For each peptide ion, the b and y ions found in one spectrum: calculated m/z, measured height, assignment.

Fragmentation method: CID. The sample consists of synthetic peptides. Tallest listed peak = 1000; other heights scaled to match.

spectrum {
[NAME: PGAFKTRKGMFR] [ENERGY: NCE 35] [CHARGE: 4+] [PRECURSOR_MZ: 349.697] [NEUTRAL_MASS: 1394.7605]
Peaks
peak_mz=155.081; abundance=20; annotation=b2,
peak_mz=175.119; abundance=15; annotation=y1,
peak_mz=213.453; abundance=4; annotation=y5^3,
peak_mz=226.119; abundance=57; annotation=b3,
peak_mz=227.118; abundance=9; annotation=y3^2,
peak_mz=251.145; abundance=12; annotation=b5^2,
peak_mz=253.482; abundance=4; annotation=b7^3,
peak_mz=255.628; abundance=3; annotation=y4^2,
peak_mz=265.487; abundance=4; annotation=y6^3,
peak_mz=296.180; abundance=13; annotation=b8^3,
peak_mz=299.169; abundance=59; annotation=y7^3,
peak_mz=315.187; abundance=7; annotation=b9^3,
peak_mz=319.676; abundance=13; annotation=y5^2,
peak_mz=322.187; abundance=53; annotation=y2,
peak_mz=358.867; abundance=13; annotation=b10^3,
peak_mz=373.187; abundance=29; annotation=b4,
peak_mz=390.890; abundance=99; annotation=y9^3,
peak_mz=397.726; abundance=43; annotation=y6^2,
peak_mz=407.890; abundance=14; annotation=b11^3,
peak_mz=414.569; abundance=123; annotation=y10^3,
peak_mz=433.577; abundance=1000; annotation=y11^3,
peak_mz=443.767; abundance=23; annotation=b8^2,
peak_mz=448.250; abundance=330; annotation=y7^2,
peak_mz=453.228; abundance=14; annotation=y3,
peak_mz=472.277; abundance=5; annotation=b9^2,
peak_mz=501.282; abundance=28; annotation=b5,
peak_mz=510.249; abundance=21; annotation=y4,
peak_mz=512.298; abundance=74; annotation=y8^2,
peak_mz=537.797; abundance=2; annotation=b10^2,
peak_mz=585.832; abundance=70; annotation=y9^2,
peak_mz=602.330; abundance=2; annotation=b6,
peak_mz=611.332; abundance=1; annotation=b11^2,
peak_mz=621.350; abundance=1; annotation=y10^2,
peak_mz=638.344; abundance=7; annotation=y5
}

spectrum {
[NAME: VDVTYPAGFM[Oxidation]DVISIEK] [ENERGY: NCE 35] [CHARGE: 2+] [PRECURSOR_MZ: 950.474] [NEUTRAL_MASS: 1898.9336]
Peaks
peak_mz=276.155; abundance=3; annotation=y2,
peak_mz=314.171; abundance=8; annotation=b3,
peak_mz=389.239; abundance=7; annotation=y3,
peak_mz=415.219; abundance=18; annotation=b4,
peak_mz=476.271; abundance=45; annotation=y4,
peak_mz=549.281; abundance=3; annotation=y9^2,
peak_mz=577.792; abundance=5; annotation=y10^2,
peak_mz=578.282; abundance=111; annotation=b5,
peak_mz=589.356; abundance=48; annotation=y5,
peak_mz=613.310; abundance=3; annotation=y11^2,
peak_mz=661.837; abundance=111; annotation=y12^2,
peak_mz=675.335; abundance=9; annotation=b6,
peak_mz=688.424; abundance=17; annotation=y6,
peak_mz=743.368; abundance=110; annotation=y13^2,
peak_mz=746.372; abundance=10; annotation=b7,
peak_mz=793.892; abundance=39; annotation=y14^2,
peak_mz=803.393; abundance=20; annotation=b8,
peak_mz=803.451; abundance=20; annotation=y7,
peak_mz=843.426; abundance=41; annotation=y15^2,
peak_mz=900.940; abundance=10; annotation=y16^2,
peak_mz=1097.497; abundance=33; annotation=b10,
peak_mz=1097.555; abundance=33; annotation=y9,
peak_mz=1154.576; abundance=123; annotation=y10,
peak_mz=1212.524; abundance=30; annotation=b11,
peak_mz=1225.613; abundance=30; annotation=y11,
peak_mz=1311.593; abundance=13; annotation=b12,
peak_mz=1322.666; abundance=1000; annotation=y12,
peak_mz=1424.677; abundance=52; annotation=b13,
peak_mz=1485.729; abundance=49; annotation=y13,
peak_mz=1511.709; abundance=6; annotation=b14,
peak_mz=1586.777; abundance=10; annotation=y14,
peak_mz=1624.793; abundance=16; annotation=b15,
peak_mz=1753.835; abundance=12; annotation=b16
}

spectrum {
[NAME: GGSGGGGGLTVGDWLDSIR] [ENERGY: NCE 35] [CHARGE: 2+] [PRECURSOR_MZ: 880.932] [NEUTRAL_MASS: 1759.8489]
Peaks
peak_mz=259.104; abundance=3; annotation=b4,
peak_mz=288.203; abundance=13; annotation=y2,
peak_mz=316.125; abundance=6; annotation=b5,
peak_mz=373.147; abundance=8; annotation=b6,
peak_mz=375.235; abundance=111; annotation=y3,
peak_mz=430.168; abundance=15; annotation=b7,
peak_mz=487.190; abundance=17; annotation=b8,
peak_mz=490.262; abundance=151; annotation=y4,
peak_mz=530.775; abundance=4; annotation=y9^2,
peak_mz=581.299; abundance=32; annotation=y10^2,
peak_mz=600.274; abundance=45; annotation=b9,
peak_mz=603.346; abundance=134; annotation=y5,
peak_mz=666.351; abundance=39; annotation=y12^2,
peak_mz=701.321; abundance=52; annotation=b10,
peak_mz=723.373; abundance=36; annotation=y14^2,
peak_mz=751.884; abundance=40; annotation=y15^2,
peak_mz=780.394; abundance=75; annotation=y16^2,
peak_mz=789.425; abundance=230; annotation=y6,
peak_mz=800.390; abundance=149; annotation=b11,
peak_mz=823.910; abundance=37; annotation=y17^2,
peak_mz=852.421; abundance=24; annotation=y18^2,
peak_mz=857.411; abundance=42; annotation=b12,
peak_mz=904.452; abundance=89; annotation=y7,
peak_mz=961.474; abundance=1000; annotation=y8,
peak_mz=972.438; abundance=99; annotation=b13,
peak_mz=1060.542; abundance=347; annotation=y9,
peak_mz=1158.517; abundance=35; annotation=b14,
peak_mz=1161.590; abundance=512; annotation=y10,
peak_mz=1271.601; abundance=40; annotation=b15,
peak_mz=1274.674; abundance=62; annotation=y11,
peak_mz=1331.695; abundance=69; annotation=y12,
peak_mz=1386.628; abundance=74; annotation=b16,
peak_mz=1388.717; abundance=82; annotation=y13,
peak_mz=1445.738; abundance=22; annotation=y14,
peak_mz=1473.661; abundance=10; annotation=b17,
peak_mz=1502.760; abundance=9; annotation=y15,
peak_mz=1559.781; abundance=2; annotation=y16,
peak_mz=1586.745; abundance=30; annotation=b18
}

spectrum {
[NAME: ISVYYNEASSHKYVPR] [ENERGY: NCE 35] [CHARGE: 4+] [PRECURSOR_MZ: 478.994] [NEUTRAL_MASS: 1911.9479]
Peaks
peak_mz=175.119; abundance=160; annotation=y1,
peak_mz=186.124; abundance=23; annotation=y3^2,
peak_mz=201.123; abundance=121; annotation=b2,
peak_mz=221.471; abundance=8; annotation=y5^3,
peak_mz=267.157; abundance=20; annotation=y6^3,
peak_mz=267.655; abundance=20; annotation=y4^2,
peak_mz=272.172; abundance=84; annotation=y2,
peak_mz=296.168; abundance=9; annotation=y7^3,
peak_mz=300.192; abundance=24; annotation=b3,
peak_mz=325.179; abundance=28; annotation=y8^3,
peak_mz=331.703; abundance=41; annotation=y5^2,
peak_mz=348.858; abundance=78; annotation=y9^3,
peak_mz=371.240; abundance=32; annotation=y3,
peak_mz=400.232; abundance=45; annotation=y6^2,
peak_mz=443.748; abundance=135; annotation=y7^2,
peak_mz=463.255; abundance=347; annotation=b4,
peak_mz=487.264; abundance=266; annotation=y8^2,
peak_mz=522.783; abundance=379; annotation=y9^2,
peak_mz=534.303; abundance=109; annotation=y4,
peak_mz=538.595; abundance=631; annotation=y13^3,
peak_mz=547.935; abundance=120; annotation=b14^3,
peak_mz=580.286; abundance=141; annotation=b15^3,
peak_mz=587.304; abundance=198; annotation=y10^2,
peak_mz=600.629; abundance=1000; annotation=y15^3,
peak_mz=626.286; abundance=193; annotation=b11^2,
peak_mz=626.318; abundance=193; annotation=b5,
peak_mz=644.326; abundance=364; annotation=y11^2,
peak_mz=662.398; abundance=58; annotation=y5,
peak_mz=690.333; abundance=16; annotation=b12^2,
peak_mz=725.857; abundance=193; annotation=y12^2,
peak_mz=740.361; abundance=30; annotation=b6,
peak_mz=771.865; abundance=17; annotation=b13^2,
peak_mz=799.457; abundance=79; annotation=y6,
peak_mz=807.389; abundance=186; annotation=y13^2,
peak_mz=821.399; abundance=3; annotation=b14^2,
peak_mz=869.404; abundance=26; annotation=b7,
peak_mz=886.489; abundance=2; annotation=y7,
peak_mz=900.439; abundance=1; annotation=y15^2,
peak_mz=973.521; abundance=3; annotation=y8,
peak_mz=1027.473; abundance=1; annotation=b9
}

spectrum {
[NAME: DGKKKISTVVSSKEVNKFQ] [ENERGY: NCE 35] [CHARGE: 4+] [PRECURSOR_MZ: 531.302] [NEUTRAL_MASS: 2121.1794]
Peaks
peak_mz=151.079; abundance=1; annotation=b3^2,
peak_mz=173.056; abundance=14; annotation=b2,
peak_mz=186.452; abundance=14; annotation=b5^3,
peak_mz=215.126; abundance=1; annotation=b4^2,
peak_mz=224.146; abundance=6; annotation=b6^3,
peak_mz=253.157; abundance=8; annotation=b7^3,
peak_mz=279.174; abundance=39; annotation=b5^2,
peak_mz=294.145; abundance=120; annotation=y2,
peak_mz=298.168; abundance=1; annotation=y7^3,
peak_mz=301.151; abundance=17; annotation=b3,
peak_mz=318.179; abundance=35; annotation=y5^2,
peak_mz=319.862; abundance=4; annotation=b9^3,
peak_mz=327.178; abundance=38; annotation=y8^3,
peak_mz=335.716; abundance=67; annotation=b6^2,
peak_mz=356.189; abundance=58; annotation=y9^3,
peak_mz=379.232; abundance=67; annotation=b7^2,
peak_mz=382.701; abundance=12; annotation=y6^2,
peak_mz=389.212; abundance=35; annotation=y10^3,
peak_mz=422.235; abundance=111; annotation=y11^3,
peak_mz=422.240; abundance=111; annotation=y3,
peak_mz=429.756; abundance=133; annotation=b8^2,
peak_mz=446.748; abundance=70; annotation=y7^2,
peak_mz=453.605; abundance=66; annotation=b13^3,
peak_mz=479.290; abundance=319; annotation=b9^2,
peak_mz=484.928; abundance=97; annotation=y13^3,
peak_mz=522.623; abundance=1000; annotation=y14^3,
peak_mz=529.642; abundance=1; annotation=b15^3,
peak_mz=533.780; abundance=46; annotation=y9^2,
peak_mz=536.283; abundance=83; annotation=y4,
peak_mz=557.341; abundance=45; annotation=b5,
peak_mz=565.321; abundance=55; annotation=y15^3,
peak_mz=567.656; abundance=31; annotation=b16^3,
peak_mz=572.340; abundance=118; annotation=b11^2,
peak_mz=583.314; abundance=862; annotation=y10^2,
peak_mz=608.019; abundance=214; annotation=y16^3,
peak_mz=610.355; abundance=121; annotation=b17^3,
peak_mz=615.856; abundance=141; annotation=b12^2,
peak_mz=632.848; abundance=362; annotation=y11^2,
peak_mz=635.351; abundance=257; annotation=y5,
peak_mz=650.718; abundance=82; annotation=y17^3,
peak_mz=669.725; abundance=18; annotation=y18^3,
peak_mz=670.425; abundance=91; annotation=b6,
peak_mz=679.904; abundance=239; annotation=b13^2,
peak_mz=683.372; abundance=116; annotation=y12^2,
peak_mz=726.888; abundance=247; annotation=y13^2,
peak_mz=744.425; abundance=51; annotation=b14^2,
peak_mz=757.457; abundance=26; annotation=b7,
peak_mz=764.394; abundance=159; annotation=y6,
peak_mz=783.430; abundance=68; annotation=y14^2,
peak_mz=793.959; abundance=18; annotation=b15^2,
peak_mz=847.478; abundance=26; annotation=y15^2,
peak_mz=850.981; abundance=36; annotation=b16^2,
peak_mz=858.504; abundance=13; annotation=b8,
peak_mz=892.489; abundance=9; annotation=y7,
peak_mz=911.525; abundance=3; annotation=y16^2,
peak_mz=915.028; abundance=16; annotation=b17^2,
peak_mz=957.573; abundance=21; annotation=b9,
peak_mz=975.573; abundance=1; annotation=y17^2,
peak_mz=979.521; abundance=10; annotation=y8,
peak_mz=1056.641; abundance=13; annotation=b10,
peak_mz=1066.553; abundance=11; annotation=y9,
peak_mz=1143.673; abundance=6; annotation=b11,
peak_mz=1165.621; abundance=2; annotation=y10,
peak_mz=1230.705; abundance=3; annotation=b12,
peak_mz=1452.769; abundance=1; annotation=y13
}

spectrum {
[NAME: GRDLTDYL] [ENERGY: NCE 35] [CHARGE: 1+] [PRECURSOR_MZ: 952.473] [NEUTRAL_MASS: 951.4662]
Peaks
peak_mz=295.165; abundance=6; annotation=y2,
peak_mz=329.157; abundance=34; annotation=b3,
peak_mz=410.192; abundance=2; annotation=y3,
peak_mz=442.241; abundance=10; annotation=b4,
peak_mz=511.240; abundance=3; annotation=y4,
peak_mz=543.289; abundance=22; annotation=b5,
peak_mz=624.324; abundance=8; annotation=y5,
peak_mz=658.315; abundance=1000; annotation=b6,
peak_mz=739.351; abundance=2; annotation=y6,
peak_mz=821.379; abundance=104; annotation=b7,
peak_mz=895.452; abundance=5; annotation=y7
}

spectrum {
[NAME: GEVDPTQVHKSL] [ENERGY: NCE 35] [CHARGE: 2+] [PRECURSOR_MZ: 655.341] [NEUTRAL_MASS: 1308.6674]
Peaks
peak_mz=187.071; abundance=51; annotation=b2,
peak_mz=219.134; abundance=32; annotation=y2,
peak_mz=286.140; abundance=85; annotation=b3,
peak_mz=347.229; abundance=222; annotation=y3,
peak_mz=356.211; abundance=10; annotation=y6^2,
peak_mz=401.167; abundance=262; annotation=b4,
peak_mz=406.735; abundance=8; annotation=y7^2,
peak_mz=455.261; abundance=734; annotation=y8^2,
peak_mz=482.230; abundance=11; annotation=b9^2,
peak_mz=484.288; abundance=253; annotation=y4,
peak_mz=498.219; abundance=26; annotation=b5,
peak_mz=512.775; abundance=296; annotation=y9^2,
peak_mz=546.278; abundance=113; annotation=b10^2,
peak_mz=562.309; abundance=557; annotation=y10^2,
peak_mz=583.356; abundance=120; annotation=y5,
peak_mz=589.794; abundance=344; annotation=b11^2,
peak_mz=599.267; abundance=111; annotation=b6,
peak_mz=626.830; abundance=44; annotation=y11^2,
peak_mz=711.415; abundance=60; annotation=y6,
peak_mz=727.326; abundance=99; annotation=b7,
peak_mz=812.462; abundance=34; annotation=y7,
peak_mz=826.394; abundance=202; annotation=b8,
peak_mz=909.515; abundance=1000; annotation=y8,
peak_mz=963.453; abundance=272; annotation=b9,
peak_mz=1024.542; abundance=196; annotation=y9,
peak_mz=1091.548; abundance=68; annotation=b10,
peak_mz=1123.611; abundance=32; annotation=y10,
peak_mz=1178.580; abundance=3; annotation=b11
}

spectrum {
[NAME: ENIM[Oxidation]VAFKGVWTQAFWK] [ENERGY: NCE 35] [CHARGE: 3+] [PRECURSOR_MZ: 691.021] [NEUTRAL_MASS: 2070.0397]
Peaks
peak_mz=244.093; abundance=100; annotation=b2,
peak_mz=276.152; abundance=40; annotation=y4^2,
peak_mz=333.192; abundance=114; annotation=y2,
peak_mz=340.182; abundance=143; annotation=y5^2,
peak_mz=357.177; abundance=53; annotation=b3,
peak_mz=390.706; abundance=55; annotation=y6^2,
peak_mz=475.244; abundance=120; annotation=b8^2,
peak_mz=480.261; abundance=116; annotation=y3,
peak_mz=483.745; abundance=283; annotation=y7^2,
peak_mz=503.755; abundance=64; annotation=b9^2,
peak_mz=504.212; abundance=97; annotation=b4,
peak_mz=533.279; abundance=56; annotation=y8^2,
peak_mz=551.298; abundance=173; annotation=y4,
peak_mz=553.289; abundance=110; annotation=b10^2,
peak_mz=625.838; abundance=222; annotation=y10^2,
peak_mz=646.329; abundance=510; annotation=b11^2,
peak_mz=674.318; abundance=386; annotation=b6,
peak_mz=679.356; abundance=1000; annotation=y5,
peak_mz=699.372; abundance=230; annotation=y11^2,
peak_mz=734.890; abundance=733; annotation=y12^2,
peak_mz=760.882; abundance=47; annotation=b13^2,
peak_mz=780.404; abundance=324; annotation=y6,
peak_mz=784.425; abundance=496; annotation=y13^2,
peak_mz=796.401; abundance=113; annotation=b14^2,
peak_mz=821.386; abundance=204; annotation=b7,
peak_mz=857.942; abundance=257; annotation=y14^2,
peak_mz=914.484; abundance=697; annotation=y15^2,
peak_mz=949.481; abundance=88; annotation=b8,
peak_mz=962.974; abundance=76; annotation=b16^2,
peak_mz=966.483; abundance=525; annotation=y7,
peak_mz=971.506; abundance=108; annotation=y16^2,
peak_mz=1006.503; abundance=36; annotation=b9,
peak_mz=1065.552; abundance=23; annotation=y8,
peak_mz=1105.571; abundance=42; annotation=b10,
peak_mz=1122.573; abundance=63; annotation=y9,
peak_mz=1250.668; abundance=6; annotation=y10,
peak_mz=1291.650; abundance=4; annotation=b11,
peak_mz=1392.698; abundance=2; annotation=b12
}

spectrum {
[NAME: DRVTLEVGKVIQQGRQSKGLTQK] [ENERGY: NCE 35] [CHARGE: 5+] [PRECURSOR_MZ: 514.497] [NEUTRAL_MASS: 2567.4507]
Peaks
peak_mz=147.113; abundance=12; annotation=y1,
peak_mz=186.106; abundance=107; annotation=b3^2,
peak_mz=188.613; abundance=5; annotation=y3^2,
peak_mz=225.478; abundance=10; annotation=y6^3,
peak_mz=236.629; abundance=32; annotation=b4^2,
peak_mz=245.155; abundance=28; annotation=y4^2,
peak_mz=254.489; abundance=25; annotation=y7^3,
peak_mz=272.135; abundance=59; annotation=b2,
peak_mz=273.666; abundance=19; annotation=y5^2,
peak_mz=275.171; abundance=27; annotation=y2,
peak_mz=293.171; abundance=19; annotation=b5^2,
peak_mz=297.175; abundance=13; annotation=y8^3,
peak_mz=333.526; abundance=15; annotation=b9^3,
peak_mz=337.713; abundance=21; annotation=y6^2,
peak_mz=349.209; abundance=40; annotation=y9^3,
peak_mz=357.693; abundance=58; annotation=b6^2,
peak_mz=366.549; abundance=6; annotation=b10^3,
peak_mz=368.216; abundance=34; annotation=y10^3,
peak_mz=371.204; abundance=58; annotation=b3,
peak_mz=376.219; abundance=172; annotation=y3,
peak_mz=381.229; abundance=21; annotation=y7^2,
peak_mz=404.243; abundance=15; annotation=b11^3,
peak_mz=407.227; abundance=35; annotation=b7^2,
peak_mz=410.902; abundance=20; annotation=y11^3,
peak_mz=435.738; abundance=64; annotation=b8^2,
peak_mz=446.930; abundance=56; annotation=b12^3,
peak_mz=453.588; abundance=82; annotation=y12^3,
peak_mz=472.251; abundance=412; annotation=b4,
peak_mz=489.303; abundance=96; annotation=y4,
peak_mz=489.616; abundance=96; annotation=b13^3,
peak_mz=499.785; abundance=132; annotation=b9^2,
peak_mz=508.623; abundance=2; annotation=b14^3,
peak_mz=523.309; abundance=68; annotation=y9^2,
peak_mz=524.306; abundance=190; annotation=y14^3,
peak_mz=546.325; abundance=508; annotation=y5,
peak_mz=549.319; abundance=272; annotation=b10^2,
peak_mz=551.820; abundance=161; annotation=y10^2,
peak_mz=560.657; abundance=125; annotation=b15^3,
peak_mz=567.004; abundance=339; annotation=y15^3,
peak_mz=585.336; abundance=478; annotation=b5,
peak_mz=603.343; abundance=131; annotation=b16^3,
peak_mz=605.861; abundance=398; annotation=b11^2,
peak_mz=615.849; abundance=169; annotation=y11^2,
peak_mz=632.353; abundance=138; annotation=b17^3,
peak_mz=662.048; abundance=609; annotation=y18^3,
peak_mz=669.891; abundance=125; annotation=b12^2,
peak_mz=674.420; abundance=81; annotation=y6,
peak_mz=679.879; abundance=198; annotation=y12^2,
peak_mz=694.059; abundance=78; annotation=b19^3,
peak_mz=699.743; abundance=132; annotation=y19^3,
peak_mz=714.378; abundance=1000; annotation=b6,
peak_mz=733.425; abundance=43; annotation=y20^3,
peak_mz=733.920; abundance=62; annotation=b13^2,
peak_mz=736.421; abundance=340; annotation=y13^2,
peak_mz=761.452; abundance=23; annotation=y7,
peak_mz=762.431; abundance=15; annotation=b14^2,
peak_mz=765.436; abundance=52; annotation=b21^3,
peak_mz=766.448; abundance=20; annotation=y21^3,
peak_mz=785.955; abundance=382; annotation=y14^2,
peak_mz=813.446; abundance=217; annotation=b7,
peak_mz=818.482; abundance=9; annotation=y22^3,
peak_mz=840.481; abundance=19; annotation=b15^2,
peak_mz=870.468; abundance=125; annotation=b8,
peak_mz=878.513; abundance=54; annotation=y16^2,
peak_mz=889.510; abundance=15; annotation=y8,
peak_mz=904.510; abundance=10; annotation=b16^2,
peak_mz=948.026; abundance=6; annotation=b17^2,
peak_mz=992.569; abundance=4; annotation=y18^2,
peak_mz=998.563; abundance=28; annotation=b9,
peak_mz=1040.585; abundance=2; annotation=b19^2,
peak_mz=1045.611; abundance=2; annotation=y9,
peak_mz=1097.631; abundance=4; annotation=b10,
peak_mz=1099.634; abundance=2; annotation=y20^2,
peak_mz=1102.633; abundance=2; annotation=y10,
peak_mz=1147.651; abundance=1; annotation=b21^2,
peak_mz=1210.715; abundance=4; annotation=b11,
peak_mz=1211.680; abundance=2; annotation=b22^2,
peak_mz=1230.691; abundance=1; annotation=y11,
peak_mz=1358.750; abundance=1; annotation=y12,
peak_mz=1466.833; abundance=1; annotation=b13
}

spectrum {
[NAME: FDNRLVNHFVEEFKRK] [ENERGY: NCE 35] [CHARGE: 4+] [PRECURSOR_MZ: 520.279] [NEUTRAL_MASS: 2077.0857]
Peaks
peak_mz=147.113; abundance=4; annotation=y1,
peak_mz=193.464; abundance=6; annotation=y4^3,
peak_mz=216.158; abundance=14; annotation=y3^2,
peak_mz=263.103; abundance=110; annotation=b2,
peak_mz=267.127; abundance=18; annotation=b4^2,
peak_mz=279.492; abundance=12; annotation=y6^3,
peak_mz=289.692; abundance=814; annotation=y4^2,
peak_mz=303.214; abundance=104; annotation=y2,
peak_mz=312.515; abundance=10; annotation=y7^3,
peak_mz=323.669; abundance=35; annotation=b5^2,
peak_mz=354.214; abundance=171; annotation=y5^2,
peak_mz=373.203; abundance=38; annotation=b6^2,
peak_mz=377.146; abundance=21; annotation=b3,
peak_mz=381.861; abundance=16; annotation=b9^3,
peak_mz=407.224; abundance=324; annotation=y9^3,
peak_mz=418.735; abundance=59; annotation=y6^2,
peak_mz=430.225; abundance=70; annotation=b7^2,
peak_mz=431.309; abundance=150; annotation=y3,
peak_mz=445.239; abundance=152; annotation=y10^3,
peak_mz=468.269; abundance=409; annotation=y7^2,
peak_mz=478.261; abundance=94; annotation=y11^3,
peak_mz=498.754; abundance=366; annotation=b8^2,
peak_mz=500.913; abundance=226; annotation=b12^3,
peak_mz=533.247; abundance=196; annotation=b4,
peak_mz=541.803; abundance=420; annotation=y8^2,
peak_mz=549.935; abundance=69; annotation=b13^3,
peak_mz=567.990; abundance=49; annotation=y13^3,
peak_mz=572.288; abundance=305; annotation=b9^2,
peak_mz=578.377; abundance=112; annotation=y4,
peak_mz=592.634; abundance=53; annotation=b14^3,
peak_mz=610.333; abundance=457; annotation=y9^2,
peak_mz=621.823; abundance=134; annotation=b10^2,
peak_mz=644.346; abundance=406; annotation=y15^3,
peak_mz=644.667; abundance=406; annotation=b15^3,
peak_mz=646.331; abundance=189; annotation=b5,
peak_mz=667.354; abundance=573; annotation=y10^2,
peak_mz=686.344; abundance=442; annotation=b11^2,
peak_mz=707.420; abundance=93; annotation=y5,
peak_mz=716.888; abundance=80; annotation=y11^2,
peak_mz=745.399; abundance=141; annotation=b6,
peak_mz=750.865; abundance=1000; annotation=b12^2,
peak_mz=773.430; abundance=19; annotation=y12^2,
peak_mz=824.399; abundance=19; annotation=b13^2,
peak_mz=836.462; abundance=76; annotation=y6,
peak_mz=851.481; abundance=8; annotation=y13^2,
peak_mz=859.442; abundance=170; annotation=b7,
peak_mz=888.447; abundance=13; annotation=b14^2,
peak_mz=908.502; abundance=6; annotation=y14^2,
peak_mz=935.531; abundance=54; annotation=y7,
peak_mz=966.497; abundance=2; annotation=b15^2,
peak_mz=996.501; abundance=24; annotation=b8,
peak_mz=1082.599; abundance=22; annotation=y8,
peak_mz=1143.569; abundance=2; annotation=b9,
peak_mz=1242.638; abundance=2; annotation=b10
}

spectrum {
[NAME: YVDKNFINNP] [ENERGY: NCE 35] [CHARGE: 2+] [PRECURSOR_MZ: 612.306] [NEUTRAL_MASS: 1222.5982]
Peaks
peak_mz=230.114; abundance=146; annotation=y2,
peak_mz=263.139; abundance=216; annotation=b2,
peak_mz=344.156; abundance=257; annotation=y3,
peak_mz=378.166; abundance=74; annotation=b3,
peak_mz=384.190; abundance=2; annotation=b6^2,
peak_mz=457.241; abundance=186; annotation=y4,
peak_mz=481.241; abundance=28; annotation=y8^2,
peak_mz=497.753; abundance=136; annotation=b8^2,
peak_mz=506.261; abundance=81; annotation=b4,
peak_mz=530.775; abundance=33; annotation=y9^2,
peak_mz=554.775; abundance=1000; annotation=b9^2,
peak_mz=604.309; abundance=210; annotation=y5,
peak_mz=620.304; abundance=78; annotation=b5,
peak_mz=718.352; abundance=84; annotation=y6,
peak_mz=767.372; abundance=330; annotation=b6,
peak_mz=846.447; abundance=161; annotation=y7,
peak_mz=880.456; abundance=794; annotation=b7,
peak_mz=961.474; abundance=623; annotation=y8,
peak_mz=994.499; abundance=579; annotation=b8,
peak_mz=1060.542; abundance=15; annotation=y9,
peak_mz=1108.542; abundance=987; annotation=b9
}

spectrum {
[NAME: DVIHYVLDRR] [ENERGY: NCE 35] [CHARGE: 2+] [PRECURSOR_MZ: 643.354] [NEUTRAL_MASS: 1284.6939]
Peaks
peak_mz=215.103; abundance=19; annotation=b2,
peak_mz=328.187; abundance=15; annotation=b3,
peak_mz=331.220; abundance=806; annotation=y2,
peak_mz=364.192; abundance=4; annotation=b6^2,
peak_mz=411.235; abundance=19; annotation=y6^2,
peak_mz=446.247; abundance=22; annotation=y3,
peak_mz=465.246; abundance=179; annotation=b4,
peak_mz=478.248; abundance=13; annotation=b8^2,
peak_mz=479.764; abundance=152; annotation=y7^2,
peak_mz=536.307; abundance=65; annotation=y8^2,
peak_mz=556.298; abundance=15; annotation=b9^2,
peak_mz=559.331; abundance=30; annotation=y4,
peak_mz=585.841; abundance=1000; annotation=y9^2,
peak_mz=628.309; abundance=372; annotation=b5,
peak_mz=658.399; abundance=21; annotation=y5,
peak_mz=727.377; abundance=199; annotation=b6,
peak_mz=821.463; abundance=41; annotation=y6,
peak_mz=840.461; abundance=214; annotation=b7,
peak_mz=955.488; abundance=999; annotation=b8,
peak_mz=958.522; abundance=21; annotation=y7,
peak_mz=1071.606; abundance=2; annotation=y8,
peak_mz=1111.589; abundance=163; annotation=b9
}

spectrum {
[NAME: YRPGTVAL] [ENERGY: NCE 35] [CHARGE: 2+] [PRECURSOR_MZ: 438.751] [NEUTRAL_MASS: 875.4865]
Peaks
peak_mz=132.102; abundance=82; annotation=y1,
peak_mz=203.139; abundance=189; annotation=y2,
peak_mz=237.627; abundance=1; annotation=b4^2,
peak_mz=288.150; abundance=1; annotation=b5^2,
peak_mz=302.207; abundance=29; annotation=y3,
peak_mz=320.172; abundance=551; annotation=b2,
peak_mz=337.685; abundance=29; annotation=b6^2,
peak_mz=357.219; abundance=1; annotation=y7^2,
peak_mz=373.203; abundance=1000; annotation=b7^2,
peak_mz=403.255; abundance=23; annotation=y4,
peak_mz=417.224; abundance=108; annotation=b3,
peak_mz=460.277; abundance=1; annotation=y5,
peak_mz=474.246; abundance=6; annotation=b4,
peak_mz=557.329; abundance=751; annotation=y6,
peak_mz=575.294; abundance=68; annotation=b5,
peak_mz=674.362; abundance=408; annotation=b6,
peak_mz=713.430; abundance=2; annotation=y7,
peak_mz=745.399; abundance=472; annotation=b7
}